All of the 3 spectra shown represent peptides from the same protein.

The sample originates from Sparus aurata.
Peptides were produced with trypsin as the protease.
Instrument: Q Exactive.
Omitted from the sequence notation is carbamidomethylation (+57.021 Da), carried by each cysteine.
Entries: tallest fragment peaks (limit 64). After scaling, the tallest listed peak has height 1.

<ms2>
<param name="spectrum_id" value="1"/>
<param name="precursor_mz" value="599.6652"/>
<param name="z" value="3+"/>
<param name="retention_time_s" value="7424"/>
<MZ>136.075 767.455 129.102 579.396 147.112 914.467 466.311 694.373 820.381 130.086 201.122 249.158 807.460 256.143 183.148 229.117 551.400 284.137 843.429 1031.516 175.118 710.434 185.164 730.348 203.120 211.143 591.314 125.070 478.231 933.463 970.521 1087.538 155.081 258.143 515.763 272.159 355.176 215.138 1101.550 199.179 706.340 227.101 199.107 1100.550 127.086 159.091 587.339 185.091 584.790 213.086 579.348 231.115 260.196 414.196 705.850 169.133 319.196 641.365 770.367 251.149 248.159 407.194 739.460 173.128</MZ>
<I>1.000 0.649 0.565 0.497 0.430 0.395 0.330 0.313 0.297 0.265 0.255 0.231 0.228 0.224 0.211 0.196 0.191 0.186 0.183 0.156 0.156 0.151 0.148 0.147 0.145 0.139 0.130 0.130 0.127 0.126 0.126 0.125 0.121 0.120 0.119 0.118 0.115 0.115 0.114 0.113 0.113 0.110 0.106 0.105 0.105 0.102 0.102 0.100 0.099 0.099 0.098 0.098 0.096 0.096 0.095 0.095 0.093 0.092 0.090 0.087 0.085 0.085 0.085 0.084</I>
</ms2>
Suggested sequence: RPIVIMGPLNDIAMEK
Probability correct: 0.99
Fragment assignments: {"y1": 147.11, "y3": 407.19, "y4": 478.23, "y5": 591.31, "y6": 706.34, "y7": 820.38, "y8": 933.46, "y9(2+)": 515.76, "y10": 1087.54, "b4": 466.31, "b5": 579.40, "b6": 710.43, "b7": 767.46, "y1-H2O": 129.10, "y1-NH3": 130.09, "y2-H2O": 258.14, "b3-H2O(2+)": 175.12, "a5": 551.40, "a7": 739.46, "internal-NDIA": 414.20}

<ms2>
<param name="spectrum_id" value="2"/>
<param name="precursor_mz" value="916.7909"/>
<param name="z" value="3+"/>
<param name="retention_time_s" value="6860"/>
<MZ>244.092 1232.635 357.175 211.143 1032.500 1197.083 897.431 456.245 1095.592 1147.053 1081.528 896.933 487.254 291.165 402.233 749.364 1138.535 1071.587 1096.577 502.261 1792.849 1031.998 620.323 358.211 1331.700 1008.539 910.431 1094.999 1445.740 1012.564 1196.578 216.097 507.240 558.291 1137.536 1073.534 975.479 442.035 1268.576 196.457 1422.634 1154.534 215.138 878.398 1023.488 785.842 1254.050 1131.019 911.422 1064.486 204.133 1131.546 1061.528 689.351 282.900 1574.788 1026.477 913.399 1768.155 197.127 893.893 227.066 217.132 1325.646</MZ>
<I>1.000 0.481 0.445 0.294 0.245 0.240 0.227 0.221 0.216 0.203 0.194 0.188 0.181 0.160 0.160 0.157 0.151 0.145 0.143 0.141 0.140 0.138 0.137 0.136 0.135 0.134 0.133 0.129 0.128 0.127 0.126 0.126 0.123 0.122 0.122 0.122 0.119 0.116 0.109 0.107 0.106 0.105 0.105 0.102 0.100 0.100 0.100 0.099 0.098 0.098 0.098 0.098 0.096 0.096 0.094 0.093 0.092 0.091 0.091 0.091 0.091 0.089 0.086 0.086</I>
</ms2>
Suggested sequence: DQIVMVNGVSMENVHSNYTIQTLR
Probability correct: 0.99
Fragment assignments: {"y8": 1008.54, "y10": 1232.64, "y11": 1331.70, "y12": 1445.74, "y13": 1574.79, "y15": 1792.85, "y15(2+)": 896.93, "y18(2+)": 1032.00, "y19(2+)": 1081.53, "y20(2+)": 1147.05, "y21(2+)": 1196.58, "b2": 244.09, "b3": 357.18, "b4": 456.25, "y18-NH3(2+)": 1023.49, "y20-NH3(2+)": 1138.54, "b2-NH3": 227.07, "a2": 216.10, "internal-TI-H2O": 197.13, "internal-TI": 215.14, "y15(2+) isotope": 897.43, "y18(2+) isotope": 1032.50, "y21(2+) isotope": 1197.08}

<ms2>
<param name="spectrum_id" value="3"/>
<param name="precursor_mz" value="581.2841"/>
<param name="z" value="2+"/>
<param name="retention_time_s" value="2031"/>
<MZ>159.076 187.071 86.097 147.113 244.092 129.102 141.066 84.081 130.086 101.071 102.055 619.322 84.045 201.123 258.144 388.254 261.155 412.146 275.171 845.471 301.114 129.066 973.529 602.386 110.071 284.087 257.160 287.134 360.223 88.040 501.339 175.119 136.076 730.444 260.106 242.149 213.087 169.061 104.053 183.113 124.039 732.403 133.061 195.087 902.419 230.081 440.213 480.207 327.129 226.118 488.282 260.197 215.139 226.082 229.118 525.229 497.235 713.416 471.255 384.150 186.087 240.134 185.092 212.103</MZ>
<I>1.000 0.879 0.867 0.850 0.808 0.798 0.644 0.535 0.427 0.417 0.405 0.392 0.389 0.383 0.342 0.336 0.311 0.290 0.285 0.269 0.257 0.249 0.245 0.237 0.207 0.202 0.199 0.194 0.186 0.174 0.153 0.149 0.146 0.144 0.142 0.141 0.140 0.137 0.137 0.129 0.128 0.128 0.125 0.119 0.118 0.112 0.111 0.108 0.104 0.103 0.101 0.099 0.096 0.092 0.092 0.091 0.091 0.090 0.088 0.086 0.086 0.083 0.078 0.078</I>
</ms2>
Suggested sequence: EGDQIMQVNK
Probability correct: 0.99
Fragment assignments: {"y1": 147.11, "y2": 261.16, "y3": 360.22, "y4": 488.28, "y5": 619.32, "y6": 732.40, "b2": 187.07, "y1-H2O": 129.10, "y1-NH3": 130.09, "y4-NH3": 471.26, "b2-H2O": 169.06, "b3-H2O": 284.09, "b4-H2O": 412.15, "b5-H2O": 525.23, "a1": 102.06, "a2": 159.08, "internal-GDQ": 301.11, "imm. E-H2O": 84.05, "imm. K-NH3": 84.08, "imm. L/I": 86.10, "imm. D": 88.04, "imm. Q": 101.07, "imm. M": 104.05}

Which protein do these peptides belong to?
Tight junction protein 3 (tjp3, A0A671U5G7).

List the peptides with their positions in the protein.
DQIVMVNGVSMENVHSNYTIQTLR (92-115), EGDQIMQVNK (738-747), RPIVIMGPLNDIAMEK (927-942).

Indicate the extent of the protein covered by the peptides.
Coverage by residue: 50 of 1339 (4%).